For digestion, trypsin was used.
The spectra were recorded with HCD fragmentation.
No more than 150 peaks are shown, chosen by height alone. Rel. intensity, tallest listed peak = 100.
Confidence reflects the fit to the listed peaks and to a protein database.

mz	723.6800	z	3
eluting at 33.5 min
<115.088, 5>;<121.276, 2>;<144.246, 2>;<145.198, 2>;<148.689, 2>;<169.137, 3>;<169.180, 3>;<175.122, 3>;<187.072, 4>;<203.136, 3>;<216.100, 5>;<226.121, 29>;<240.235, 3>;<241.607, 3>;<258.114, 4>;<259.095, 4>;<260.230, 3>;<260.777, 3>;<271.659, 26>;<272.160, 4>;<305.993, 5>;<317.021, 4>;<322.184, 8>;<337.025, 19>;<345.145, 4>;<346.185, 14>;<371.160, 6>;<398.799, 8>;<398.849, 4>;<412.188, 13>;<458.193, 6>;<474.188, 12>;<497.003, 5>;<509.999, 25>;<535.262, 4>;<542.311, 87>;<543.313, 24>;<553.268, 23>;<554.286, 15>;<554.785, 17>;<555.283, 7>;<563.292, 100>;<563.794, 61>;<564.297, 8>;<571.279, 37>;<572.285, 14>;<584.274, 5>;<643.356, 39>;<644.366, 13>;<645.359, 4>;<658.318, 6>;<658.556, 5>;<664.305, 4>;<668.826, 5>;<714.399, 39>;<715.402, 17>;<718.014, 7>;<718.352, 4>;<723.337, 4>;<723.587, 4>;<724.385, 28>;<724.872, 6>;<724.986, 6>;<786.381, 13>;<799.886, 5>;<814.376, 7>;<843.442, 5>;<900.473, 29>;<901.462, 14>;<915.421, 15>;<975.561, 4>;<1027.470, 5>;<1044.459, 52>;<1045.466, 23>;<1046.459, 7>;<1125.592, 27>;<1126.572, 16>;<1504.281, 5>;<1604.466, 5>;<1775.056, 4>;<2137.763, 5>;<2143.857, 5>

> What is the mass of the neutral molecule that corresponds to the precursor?
2168.018 Da, found by subtracting 1.00728 from the m/z and multiplying the difference by 3.

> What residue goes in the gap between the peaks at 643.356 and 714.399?
The step is 71.043; alanine (A) has residue mass 71.037 and matches it.

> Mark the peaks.
175.122,y1
346.185,y3
542.311,y5
271.659,y5²⁺
643.356,y6
322.184,y6²⁺
714.399,y7
843.442,y8
900.473,y9
563.292,y11²⁺
799.886,y15²⁺
371.160,b4
458.193,b5
571.279,b6
658.318,b7
786.381,b8
915.421,b9
1044.459,b10
554.286,y11-H2O²⁺
554.785,y11-NH3²⁺
553.268,b6-H2O
718.014,prec-NH3³⁺
187.072,internal DA
216.100,internal SQ
226.121,internal PQ
258.114,internal QE
259.095,internal EE
345.145,internal SQE
412.188,internal EPQG
474.188,internal SQEE
584.274,internal PQGEAT
272.160,y5²⁺ isotope
543.313,y5 isotope
555.283,y11-NH3²⁺ isotope
563.794,y11²⁺ isotope
564.297,y11²⁺ 2nd isotope
572.285,b6 isotope
715.402,y7 isotope
718.352,prec-NH3³⁺ isotope
1045.466,b10 isotope

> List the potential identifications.
PDASSISQEEPQGEATPVGNR [0.99]

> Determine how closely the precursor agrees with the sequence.
By calculation the m/z is 723.6733, which means an error of +9.2 ppm.

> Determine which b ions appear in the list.
b4, b5, b6, b7, b8, b9 and b10.

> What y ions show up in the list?
y1, y3, y5, y6, y7, y8, y9, y11 and y15.

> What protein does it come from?
Zinc finger and SCAN domain-containing protein 5A (ZSCAN5A, Q9BUG6), residues 302 to 322; it is shared, with other genes numbering 1.